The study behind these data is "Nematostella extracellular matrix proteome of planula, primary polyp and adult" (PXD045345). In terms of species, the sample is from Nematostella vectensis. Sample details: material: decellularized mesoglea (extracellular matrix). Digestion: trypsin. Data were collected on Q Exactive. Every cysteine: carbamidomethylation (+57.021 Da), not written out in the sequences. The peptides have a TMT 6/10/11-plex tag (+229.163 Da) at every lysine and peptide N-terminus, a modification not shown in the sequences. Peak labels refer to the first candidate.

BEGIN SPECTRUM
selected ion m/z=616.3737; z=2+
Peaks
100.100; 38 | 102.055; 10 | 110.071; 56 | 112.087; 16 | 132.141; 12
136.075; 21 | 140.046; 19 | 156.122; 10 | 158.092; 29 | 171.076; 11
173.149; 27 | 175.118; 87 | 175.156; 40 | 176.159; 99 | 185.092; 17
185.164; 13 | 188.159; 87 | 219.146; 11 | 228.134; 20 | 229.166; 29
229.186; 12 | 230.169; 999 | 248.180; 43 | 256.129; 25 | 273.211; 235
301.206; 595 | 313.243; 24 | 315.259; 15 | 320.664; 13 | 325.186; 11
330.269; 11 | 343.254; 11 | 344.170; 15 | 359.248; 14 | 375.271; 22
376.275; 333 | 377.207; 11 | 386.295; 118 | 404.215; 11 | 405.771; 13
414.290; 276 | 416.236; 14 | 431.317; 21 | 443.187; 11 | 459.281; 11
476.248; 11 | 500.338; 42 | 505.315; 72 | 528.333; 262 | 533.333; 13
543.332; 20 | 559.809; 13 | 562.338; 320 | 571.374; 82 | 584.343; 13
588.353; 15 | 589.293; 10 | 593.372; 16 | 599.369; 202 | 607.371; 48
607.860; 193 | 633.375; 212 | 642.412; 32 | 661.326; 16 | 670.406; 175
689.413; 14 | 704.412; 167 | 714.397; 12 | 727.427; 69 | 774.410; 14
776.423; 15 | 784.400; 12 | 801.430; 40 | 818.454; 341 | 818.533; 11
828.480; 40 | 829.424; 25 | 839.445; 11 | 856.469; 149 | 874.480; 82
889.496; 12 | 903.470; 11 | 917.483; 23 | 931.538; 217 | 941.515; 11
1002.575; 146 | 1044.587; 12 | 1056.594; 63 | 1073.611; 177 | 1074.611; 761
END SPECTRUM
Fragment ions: 376.275 (y1), 505.315 (y2), 562.338 (y3), 633.375 (y4), 704.412 (y5), 818.454 (y6), 931.538 (y7), 301.206 (b1), 414.290 (b2), 528.333 (b3), 599.369 (b4), 670.406 (b5), 727.427 (b6), 856.469 (b7), 359.248 (y1-NH3), 801.430 (y6-NH3), 839.445 (b7-NH3), 273.211 (a1), 386.295 (a2), 500.338 (a3), 571.374 (a4), 642.412 (a5), 828.480 (a7), 607.371 (p-H2O^2+), 607.860 (p-NH3^2+), 228.134 (internal IN), 102.055 (imm(E)), 230.169 (cleaved tag)
Proposed peptide: AINAAGEK
Estimated confidence: 99%
Close rivals: none
Mods: only the fixed ones | Taxon: Nematostella vectensis | Precursor neutral mass: 1230.733 Da | Stretches of unproven order: none